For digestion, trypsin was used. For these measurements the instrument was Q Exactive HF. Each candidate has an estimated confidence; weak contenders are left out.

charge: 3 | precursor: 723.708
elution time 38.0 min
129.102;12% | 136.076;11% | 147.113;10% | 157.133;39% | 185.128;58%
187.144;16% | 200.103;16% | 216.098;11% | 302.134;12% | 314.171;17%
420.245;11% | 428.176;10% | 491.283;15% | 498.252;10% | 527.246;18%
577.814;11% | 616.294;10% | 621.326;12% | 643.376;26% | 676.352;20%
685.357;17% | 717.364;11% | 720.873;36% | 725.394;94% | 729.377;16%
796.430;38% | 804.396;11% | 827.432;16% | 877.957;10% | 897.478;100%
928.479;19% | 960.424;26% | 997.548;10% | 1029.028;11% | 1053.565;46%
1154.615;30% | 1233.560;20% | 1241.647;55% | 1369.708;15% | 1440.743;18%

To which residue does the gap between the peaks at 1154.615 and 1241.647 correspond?
Difference 87.032, in line with serine (S) (residue mass 87.032).

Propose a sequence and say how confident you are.
IAETTNVAQSTGVTAPHATATK
Probability correct: 0.99

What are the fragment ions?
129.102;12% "y1-18" | 136.076;11% "unknown" | 147.113;10% "y1" | 157.133;39% "a2" | 185.128;58% "b2"
187.144;16% "unknown" | 200.103;16% "int AQ" | 216.098;11% "int TN" | 302.134;12% "int AET" | 314.171;17% "b3"
420.245;11% "y4" | 428.176;10% "unknown" | 491.283;15% "y5" | 498.252;10% "b5-18" | 527.246;18% "unknown"
577.814;11% "y12^2" | 616.294;10% "unknown" | 621.326;12% "y13^2" | 643.376;26% "unknown" | 676.352;20% "y14-18^2"
685.357;17% "y14^2" | 717.364;11% "unknown" | 720.873;36% "y15^2" | 725.394;94% "y7" | 729.377;16% "b7"
796.430;38% "y8" | 804.396;11% "unknown" | 827.432;16% "y17^2" | 877.957;10% "y18^2" | 897.478;100% "y9"
928.479;19% "b9" | 960.424;26% "unknown" | 997.548;10% "unknown" | 1029.028;11% "unknown" | 1053.565;46% "y11"
1154.615;30% "y12" | 1233.560;20% "unknown" | 1241.647;55% "y13" | 1369.708;15% "y14" | 1440.743;18% "y15"

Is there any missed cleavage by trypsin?
No.